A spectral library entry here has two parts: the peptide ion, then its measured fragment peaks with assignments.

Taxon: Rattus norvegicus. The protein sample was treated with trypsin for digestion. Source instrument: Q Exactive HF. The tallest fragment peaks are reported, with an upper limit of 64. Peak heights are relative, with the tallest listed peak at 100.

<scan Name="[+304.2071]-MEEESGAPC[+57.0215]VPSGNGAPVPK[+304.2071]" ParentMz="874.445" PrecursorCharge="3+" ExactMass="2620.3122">
<mz>115.086 167.081 169.097 169.133 185.092 197.128 230.096 230.170 258.090 266.150 305.214 329.164 356.156 357.159 388.288 396.150 413.178 434.256 436.254 439.193 449.177 451.320 456.220 467.188 484.215 538.352 547.370 548.372 565.298 637.420 647.441 663.309 680.336 694.340 743.492 744.493 769.330 805.372 815.530 823.383 840.366 872.552 892.403 910.414 931.402 949.425 967.436 1010.478 1020.463 1038.472 1103.626 1124.616 1201.682 1204.548 1210.676 1227.701 1267.561 1295.557 1303.615 1366.630 1394.624 1748.013 1748.891 2557.259</mz>
<RelativeIntensity>5 6 1 8 2 4 5 2 12 4 2 3 3 6 2 3 5 1 4 4 2 6 5 6 8 3 3 100 5 2 3 2 2 8 1 48 2 1 2 11 2 3 4 7 2 10 22 13 5 70 2 1 2 5 3 15 4 12 4 5 10 5 6 2</RelativeIntensity>
<label>"" "int. PS-H2O" "int. AP" "int. VP-CO" "int. PS" "int. VP" "int. PC[+57.0215]-CO" "" "int. PC[+57.0215]" "" "intact tag" "" "int. PSGN" "int. PC[+57.0215]V" "" "" "int. PSGNG" "" "b1" "" "" "y1" "" "" "int. PSGNGA" "" "" "y2" "b2" "" "y3" "" "" "b3" "" "y4" "" "b4-H2O" "y5" "b4" "" "y6" "b5-H2O" "b5" "" "b6-H2O" "b6" "a7" "b7-H2O" "b7" "" "" "" "" "y10-NH3" "y10" "a9" "b9" "" "a10" "b10" "" "" ""</label>
</scan>
ID confidence: 0.99

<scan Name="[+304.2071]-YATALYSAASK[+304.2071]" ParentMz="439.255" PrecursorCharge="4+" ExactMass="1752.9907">
<mz>136.076 145.097 155.081 157.133 159.076 173.092 185.128 194.647 220.645 223.108 226.118 230.170 233.092 249.160 251.103 268.165 277.154 286.176 304.129 305.214 346.176 356.205 388.288 403.229 426.234 450.317 451.320 511.320 520.341 537.349 538.351 539.314 548.337 591.378 594.357 608.336 609.389 622.351 640.362 662.415 665.394 679.375 680.426 683.405 691.376 693.389 709.384 711.399 749.447 762.411 767.458 778.477 780.420 796.488 806.473 824.483 833.450 875.494 893.503 912.511 946.531 969.535 1038.558 1056.567</mz>
<RelativeIntensity>52 9 7 7 7 10 5 4 19 3 6 7 8 8 6 3 4 4 6 11 4 5 5 4 3 4 76 13 10 5 100 48 10 18 4 4 23 29 18 9 26 3 6 5 4 28 4 31 9 18 7 7 8 4 16 13 8 4 4 3 3 6 4 5</RelativeIntensity>
<label>"imm Y" "int. AT-CO" "int. AT-H2O" "int. AL-CO" "int. SA" "int. AT" "int. AL" "" "" "int. YS-CO" "" "" "int. YS-H2O" "int. LY-CO" "int. YS" "int. TAL-H2O" "int. LY" "int. TAL" "" "intact tag" "" "" "" "" "" "" "y1" "a2" "y2-H2O" "" "y2" "b2" "" "y3-H2O" "" "" "y3" "b3-H2O" "b3" "y4-H2O" "" "" "y4" "a4" "" "b4-H2O" "" "b4" "y5-H2O" "" "y5" "" "" "a5" "b5-H2O" "b5" "" "" "" "y6-H2O" "" "b6-H2O" "" "b7-H2O"</label>
</scan>
ID confidence: 0.99

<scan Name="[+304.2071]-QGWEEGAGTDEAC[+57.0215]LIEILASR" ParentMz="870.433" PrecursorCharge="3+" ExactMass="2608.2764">
<mz>110.071 120.081 136.076 159.092 175.119 226.119 230.170 245.077 262.151 305.215 316.114 323.225 333.188 348.257 388.290 418.298 433.273 440.283 446.272 451.320 490.295 538.352 548.374 559.356 639.400 648.380 652.400 659.406 676.371 677.376 688.400 724.436 735.438 753.445 774.468 801.483 802.487 805.415 834.506 852.515 914.498 914.566 915.570 934.453 935.461 991.480 992.483 1002.543 1022.630 1036.549 1062.517 1075.601 1119.537 1121.562 1146.640 1275.681 1303.704 1336.617 1350.738 1360.793 1390.709 1446.646 1492.756 1549.778</mz>
<RelativeIntensity>27 45 28 18 31 13 19 15 20 22 13 21 32 16 18 14 35 14 37 56 30 20 37 43 25 30 13 20 14 38 85 14 38 30 15 31 65 85 22 27 14 15 45 18 49 16 55 14 16 39 78 100 15 12 66 36 42 15 37 15 41 17 14 26</RelativeIntensity>
<label>"" "" "" "imm W" "y1" "" "" "" "y2" "intact tag" "int. EEG" "" "y3" "" "" "" "b1" "" "y4" "" "b2" "" "" "y5" "" "a3" "" "" "b3" "" "y6" "" "" "" "" "y7" "" "b4" "" "" "" "y8" "" "b5" "" "b6" "" "" "" "" "b7" "" "b8" "" "" "" "" "" "" "" "" "b11-H2O" "" ""</label>
</scan>
ID confidence: 0.99